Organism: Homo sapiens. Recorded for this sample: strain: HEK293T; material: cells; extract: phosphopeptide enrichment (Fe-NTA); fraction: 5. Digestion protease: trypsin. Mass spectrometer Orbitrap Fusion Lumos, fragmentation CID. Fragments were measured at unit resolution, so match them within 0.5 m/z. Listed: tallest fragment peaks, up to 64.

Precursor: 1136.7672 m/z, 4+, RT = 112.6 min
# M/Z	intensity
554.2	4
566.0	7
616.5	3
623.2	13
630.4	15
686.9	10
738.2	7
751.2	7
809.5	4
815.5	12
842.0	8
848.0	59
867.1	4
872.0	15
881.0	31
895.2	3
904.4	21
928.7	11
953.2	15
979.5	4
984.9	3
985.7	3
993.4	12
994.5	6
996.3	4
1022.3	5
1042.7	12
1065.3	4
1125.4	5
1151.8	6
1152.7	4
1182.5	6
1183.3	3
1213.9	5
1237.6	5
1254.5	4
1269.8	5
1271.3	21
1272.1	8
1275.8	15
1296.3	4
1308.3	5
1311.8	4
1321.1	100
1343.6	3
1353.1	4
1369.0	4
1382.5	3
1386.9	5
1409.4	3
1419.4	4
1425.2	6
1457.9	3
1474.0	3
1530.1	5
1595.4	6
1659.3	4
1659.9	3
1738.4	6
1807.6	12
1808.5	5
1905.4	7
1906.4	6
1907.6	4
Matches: {"[+229.1629]-NPLPNIDHELQELLIDRGEDVPS[+79.9663]EEEEEEENGFEDR": "very strong"}
Modified residues: a TMT 6/10/11-plex tag on the N-terminus and phosphorylation on S23
Monoisotopic mass: 4543.0391 Da
Bond coverage: 14 of 35
Source protein: RNA-binding protein NOB1 (NOB1, Q9ULX3)
Neutral mass: 4543.040 Da
Order not fixed by the main ion series: N1-L3, P4-D7, H8-E9, Q11-E12, R17-D20, S23-E25, E26-N31, G32-R36
Peak assignments: 554.2 is b3, 623.2 is y5, 630.4 is b9++, 686.9 is b10++, 815.5 is b12++, 842.0 is b20-H2O+++ or b20-NH3+++, 848.0 is b20+++, 872.0 is b13++, 881.0 is b21+++, 904.4 is y14++, 928.7 is b14++, 953.2 is y16-H3PO4++ or y15++, 984.9 is b15++, 993.4 is b7, 994.5 is b7 iso1, 1042.7 is b16++, 1271.3 is b20++, 1321.1 is b21++, 1382.5 is y11, 1807.6 is y14, 1808.5 is y14 iso1